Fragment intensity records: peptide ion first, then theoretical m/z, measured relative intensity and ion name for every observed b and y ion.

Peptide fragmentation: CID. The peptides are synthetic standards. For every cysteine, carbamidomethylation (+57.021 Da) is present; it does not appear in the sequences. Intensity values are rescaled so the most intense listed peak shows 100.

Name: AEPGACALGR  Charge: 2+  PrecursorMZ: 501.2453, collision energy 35
175.12 1 y(1)
201.09 2 b(2)
232.14 1 y(2)
298.14 1 b(3)
345.22 1 y(3)
352.68 1 y(7)++
355.16 1 b(4)
401.21 100 y(8)++
416.26 1 y(4)
426.20 1 b(5)
465.73 1 y(9)++
576.29 1 y(5)
586.23 1 b(6)
647.33 1 y(6)
657.27 1 b(7)
704.35 1 y(7)
770.35 1 b(8)
801.40 8 y(8)
827.37 1 b(9)

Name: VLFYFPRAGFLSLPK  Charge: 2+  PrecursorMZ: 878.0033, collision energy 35
244.17 1 y(2)
357.25 2 y(3)
360.23 7 b(3)
381.23 1 y(7)++
444.28 4 y(4)
462.26 1 b(7)++
523.29 4 b(4)
526.29 1 b(9)++
543.33 5 y(10)++
557.37 5 y(5)
599.82 1 b(10)++
616.86 6 y(11)++
656.37 1 b(11)++
670.36 4 b(5)
698.39 11 y(12)++
704.43 1 y(6)
756.42 1 b(13)++
761.46 2 y(7)
767.41 1 b(6)
771.93 44 y(13)++
804.95 1 b(14)++
828.47 10 y(14)++
832.49 4 y(8)
923.51 3 b(7)
988.59 2 y(9)
994.55 2 b(8)
1051.57 2 b(9)
1085.65 40 y(10)
1198.64 6 b(10)
1232.71 14 y(11)
1311.72 10 b(11)
1395.78 7 y(12)
1398.76 11 b(12)
1511.84 100 b(13)
1542.85 5 y(13)
1608.89 1 b(14)
1655.93 1 y(14)

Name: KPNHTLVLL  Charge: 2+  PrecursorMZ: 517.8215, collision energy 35
226.15 1 b(2)
239.13 1 b(4)++
245.19 11 y(2)
340.20 1 b(3)
344.25 1 y(3)
346.20 1 b(6)++
348.23 1 y(6)++
395.73 19 b(7)++
405.25 1 y(7)++
452.27 100 b(8)++
453.77 2 y(8)++
457.34 1 y(4)
477.26 1 b(4)
558.39 1 y(5)
578.30 1 b(5)
691.39 6 b(6)
695.45 1 y(6)
790.46 27 b(7)
809.49 1 y(7)
903.54 3 b(8)
906.54 1 y(8)

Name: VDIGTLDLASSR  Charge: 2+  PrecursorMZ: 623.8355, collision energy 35
175.12 1 y(1)
215.10 6 b(2)
262.15 9 y(2)
328.19 10 b(3)
349.18 48 y(3)
381.21 1 y(7)++
385.21 9 b(4)
420.22 35 y(4)
431.74 1 y(8)++
460.25 1 y(9)++
486.26 19 b(5)
516.79 100 y(10)++
533.30 20 y(5)
574.30 5 y(11)++
599.34 30 b(6)
648.33 68 y(6)
714.37 11 b(7)
761.42 50 y(7)
827.45 17 b(8)
862.46 27 y(8)
898.49 31 b(9)
919.48 73 y(9)
985.52 6 b(10)
1032.57 14 y(10)
1072.55 1 b(11)
1147.60 2 y(11)

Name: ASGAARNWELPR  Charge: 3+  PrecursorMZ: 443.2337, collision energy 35
136.59 1 y(2)++
159.08 11 b(2)
175.12 1 y(1)
193.13 1 y(3)++
216.10 1 b(3)
257.64 1 b(6)++
257.65 1 y(4)++
272.17 3 y(2)
287.14 4 b(4)
314.66 1 b(7)++
350.69 2 y(5)++
358.17 3 b(5)
385.26 13 y(3)
407.70 5 b(8)++
407.71 5 y(6)++
472.22 7 b(9)++
485.76 3 y(7)++
514.27 9 b(6)
514.30 9 y(4)
521.28 33 y(8)++
528.76 2 b(10)++
556.80 11 y(9)++
577.29 2 b(11)++
585.31 100 y(10)++
628.83 25 y(11)++
700.38 1 y(5)
814.40 1 b(8)
814.42 1 y(6)
943.44 1 b(9)
1056.52 1 b(10)

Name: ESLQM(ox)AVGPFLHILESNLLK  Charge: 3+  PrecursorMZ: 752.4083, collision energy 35
244.17 1 y(4)++
260.20 1 y(2)
330.17 2 b(3)
352.20 1 y(6)++
373.28 1 y(3)
458.22 2 b(4)
465.29 1 y(8)++
487.32 1 y(4)
533.82 5 y(9)++
574.36 3 y(5)
590.36 3 y(10)++
605.26 2 b(5)
663.83 4 b(12)++
663.89 4 y(11)++
676.30 3 b(6)
703.40 4 y(6)
712.42 25 y(12)++
720.37 2 b(13)++
740.93 100 y(13)++
775.37 5 b(7)
790.46 43 y(14)++
816.48 7 y(7)
825.98 44 y(15)++
832.39 2 b(8)
841.43 1 b(15)++
884.95 1 b(16)++
899.50 45 y(16)++
929.44 3 b(9)
929.57 3 y(8)
941.97 1 b(17)++
963.53 9 y(17)++
998.51 2 b(18)++
1020.07 2 y(18)++
1055.06 1 b(19)++
1063.59 1 y(19)++
1066.63 2 y(9)
1076.51 1 b(10)
1179.71 1 y(10)
1189.59 1 b(11)
1326.65 1 b(12)
1326.78 1 y(11)
1423.83 1 y(12)
1480.85 1 y(13)
1552.82 1 b(14)
1579.92 1 y(14)